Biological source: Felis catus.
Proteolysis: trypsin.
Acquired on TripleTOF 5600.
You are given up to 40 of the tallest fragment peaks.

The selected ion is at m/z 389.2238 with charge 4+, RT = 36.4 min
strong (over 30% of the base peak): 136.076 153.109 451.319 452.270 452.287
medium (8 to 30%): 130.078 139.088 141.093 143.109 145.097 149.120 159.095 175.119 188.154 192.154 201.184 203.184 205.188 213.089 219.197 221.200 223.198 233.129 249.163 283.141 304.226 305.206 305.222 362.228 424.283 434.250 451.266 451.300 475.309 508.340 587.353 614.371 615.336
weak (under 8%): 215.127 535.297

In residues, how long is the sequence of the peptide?
Number of residues: 7.

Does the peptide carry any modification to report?
Yes. Modification entry: an iTRAQ 8-plex tag on the N-terminus and an iTRAQ 8-plex tag on K7.

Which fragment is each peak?
mz,ion
451.319,y1 +K[iTRAQ8plex]
614.371,y2 +Y
452.287,b1 +[iTRAQ8plex]-F
615.336,b2 +Y
424.283,a1
587.353,a2
136.076,immonium Y

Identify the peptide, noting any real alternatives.
[iTRAQ8plex]-FYIDPYK[iTRAQ8plex]
Confidence: 98%

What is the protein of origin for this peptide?
H/ACA ribonucleoprotein complex subunit (GAR1, A0ABI7ZDB5), residues 181 to 187.

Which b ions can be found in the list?
b1 and b2.

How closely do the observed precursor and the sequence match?
The mass error is -5.8 ppm, as the calculated m/z is 389.2260.

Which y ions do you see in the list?
y1 and y2.